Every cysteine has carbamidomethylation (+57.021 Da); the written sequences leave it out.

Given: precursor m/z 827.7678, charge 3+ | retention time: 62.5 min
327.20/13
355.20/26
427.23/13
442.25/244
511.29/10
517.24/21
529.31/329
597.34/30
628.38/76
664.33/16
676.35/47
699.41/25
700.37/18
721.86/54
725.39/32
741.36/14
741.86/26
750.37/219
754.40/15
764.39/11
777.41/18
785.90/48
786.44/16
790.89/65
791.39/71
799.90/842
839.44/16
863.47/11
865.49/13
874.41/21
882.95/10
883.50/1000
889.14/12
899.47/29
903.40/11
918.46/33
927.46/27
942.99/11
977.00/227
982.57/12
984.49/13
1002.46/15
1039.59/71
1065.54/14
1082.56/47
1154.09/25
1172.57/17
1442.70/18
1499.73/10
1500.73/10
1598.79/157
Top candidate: AAGVQGLQNGSVSCIGVPSAVPSGIR (prob. 0.90)
PTMs: only the fixed ones
Formula: C104H177N33O35S
Theoretical neutral mass: 2480.2806 Da
Mass error: +0.4 ppm
Matched intensity: 53%
Order taken from the database: A1-Q5, G6-L7, G10-V12, S13-I15, P22-R26
Explained peaks: 529.31 -> y5; 628.38 -> y6; 699.41 -> y7; 786.44 -> y8; 883.50 -> y9; 442.25 -> y9++; 982.57 -> y10; 1039.59 -> y11; 700.37 -> y14++; 942.99 -> y19++; 427.23 -> b5; 597.34 -> b7; 725.39 -> b8; 839.44 -> b9; 1082.56 -> b12; 1442.70 -> b15; 1499.73 -> b16; 1598.79 -> b17; 865.49 -> y9-H2O; 1065.54 -> b12-NH3; 355.20 -> VPSA internal; 1500.73 -> b16 M+1

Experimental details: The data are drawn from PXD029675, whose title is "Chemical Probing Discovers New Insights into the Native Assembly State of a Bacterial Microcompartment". Sample organism: Salmonella enterica subsp. enterica serovar Typhimurium str. LT2. Sample details: strain: LT2; treatment: DSSO cross-linker. Digestion: trypsin. Setup: Orbitrap Fusion Lumos, CID.